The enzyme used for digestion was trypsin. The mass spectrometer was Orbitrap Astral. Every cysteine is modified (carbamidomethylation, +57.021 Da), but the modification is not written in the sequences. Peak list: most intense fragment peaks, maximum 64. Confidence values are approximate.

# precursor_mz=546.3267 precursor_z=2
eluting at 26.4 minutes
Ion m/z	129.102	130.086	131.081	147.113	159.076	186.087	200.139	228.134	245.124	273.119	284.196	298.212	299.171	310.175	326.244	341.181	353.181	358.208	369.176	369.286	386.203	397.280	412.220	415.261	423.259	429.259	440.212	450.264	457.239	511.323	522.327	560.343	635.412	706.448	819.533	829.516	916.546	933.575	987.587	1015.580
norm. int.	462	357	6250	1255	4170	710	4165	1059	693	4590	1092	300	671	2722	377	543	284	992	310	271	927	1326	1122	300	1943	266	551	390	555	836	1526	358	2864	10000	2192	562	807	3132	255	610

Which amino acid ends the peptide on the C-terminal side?
Lysine, symbol K.

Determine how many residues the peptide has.
10 residues.

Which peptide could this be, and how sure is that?
SANIALVLYK
How sure: confident, 99%

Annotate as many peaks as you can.
y1 147.113
y2 310.175
y3 423.259
y4 522.327
y5 635.412
y6 706.448
y7 819.533
y8 933.575
b2 159.076
b3 273.119
b4 386.203
b5 457.239
y1-H2O 129.102
y1-NH3 130.086
y8-NH3 916.546
y9-NH3 987.587
b4-NH3 369.176
b5-NH3 440.212
a2 131.081
a3 245.124
a4 358.208
int AN 186.087
int NI-CO 200.139
int NI 228.134
int ALV 284.196
int IAL 298.212
int ANI 299.171
int LVL 326.244
int IALV 397.280

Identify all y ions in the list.
y1, y2, y3, y4, y5, y6, y7 and y8.

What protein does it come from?
Large ribosomal subunit protein uL2 (rplB, P60424), residues 88 to 97.